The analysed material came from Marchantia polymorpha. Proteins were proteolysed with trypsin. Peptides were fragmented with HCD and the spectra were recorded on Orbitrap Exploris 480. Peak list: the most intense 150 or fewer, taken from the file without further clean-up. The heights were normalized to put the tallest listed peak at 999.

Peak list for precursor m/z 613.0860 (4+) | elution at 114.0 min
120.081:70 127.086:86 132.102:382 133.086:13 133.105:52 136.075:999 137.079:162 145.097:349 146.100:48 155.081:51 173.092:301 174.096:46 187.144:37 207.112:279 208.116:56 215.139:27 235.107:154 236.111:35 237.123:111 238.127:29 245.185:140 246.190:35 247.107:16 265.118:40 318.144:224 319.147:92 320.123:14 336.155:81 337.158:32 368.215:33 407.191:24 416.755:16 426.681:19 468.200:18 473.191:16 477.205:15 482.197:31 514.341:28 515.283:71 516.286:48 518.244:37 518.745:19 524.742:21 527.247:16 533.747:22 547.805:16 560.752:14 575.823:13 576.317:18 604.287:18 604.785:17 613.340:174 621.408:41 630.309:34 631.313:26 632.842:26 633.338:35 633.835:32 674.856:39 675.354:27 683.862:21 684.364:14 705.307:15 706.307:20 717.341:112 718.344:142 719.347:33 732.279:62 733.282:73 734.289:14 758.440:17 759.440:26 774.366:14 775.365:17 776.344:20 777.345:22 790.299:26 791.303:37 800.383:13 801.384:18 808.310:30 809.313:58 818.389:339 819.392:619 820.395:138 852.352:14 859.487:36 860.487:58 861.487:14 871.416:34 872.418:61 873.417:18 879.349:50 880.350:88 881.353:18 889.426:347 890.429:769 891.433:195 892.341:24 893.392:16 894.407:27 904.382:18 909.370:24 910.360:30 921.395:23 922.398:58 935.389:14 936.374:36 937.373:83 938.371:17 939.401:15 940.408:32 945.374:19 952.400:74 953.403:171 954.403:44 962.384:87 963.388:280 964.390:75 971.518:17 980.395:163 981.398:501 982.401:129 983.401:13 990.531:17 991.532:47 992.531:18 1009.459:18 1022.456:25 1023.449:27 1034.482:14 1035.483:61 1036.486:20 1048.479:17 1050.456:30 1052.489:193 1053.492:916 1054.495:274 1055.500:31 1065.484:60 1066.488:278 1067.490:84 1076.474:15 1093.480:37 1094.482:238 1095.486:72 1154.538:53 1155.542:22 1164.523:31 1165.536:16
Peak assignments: none
Match: unassigned
Neutral mass: 2448.315 Da